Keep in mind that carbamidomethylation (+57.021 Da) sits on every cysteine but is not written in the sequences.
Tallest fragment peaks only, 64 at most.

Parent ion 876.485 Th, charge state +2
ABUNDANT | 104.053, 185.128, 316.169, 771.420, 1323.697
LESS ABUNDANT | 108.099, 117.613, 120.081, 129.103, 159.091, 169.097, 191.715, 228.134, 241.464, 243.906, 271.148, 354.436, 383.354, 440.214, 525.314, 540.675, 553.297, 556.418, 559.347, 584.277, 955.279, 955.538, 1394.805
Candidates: {"LAMLPAAEALPDADLLK": "90%"}
Molecular formula: C79H134N18O24S | Calculated mass: 1750.9539 Da | Share of listed intensity explained: 74% | Cleavages seen: 6 of 16 | Source protein: ARM-like helical domain-containing protein (TB927.1.1670, Q4GZ52) | Position in protein: 85-101 | Observed mass: 1750.955 Da
Assignments: y13+ 1323.697 | y7+ 771.420 | b3+ 316.169 | b2+ 185.128 | imm. M 104.053 | internal PAAEAL 553.297 | y1-H2O+ 129.103 | y9+ 955.538 | internal PAAEA 440.214 | y5+ 559.347 | internal PA 169.097

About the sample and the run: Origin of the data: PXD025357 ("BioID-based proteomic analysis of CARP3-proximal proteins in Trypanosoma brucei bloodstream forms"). Sampled organism(s): Trypanosoma brucei. Recorded for this sample: material: cells; time: bloodstream form. Proteolysis was carried out with trypsin. Spectra were acquired on Q Exactive. Peaks come from MaxQuant's processed lists, in which most multiply charged fragments are given as 1+.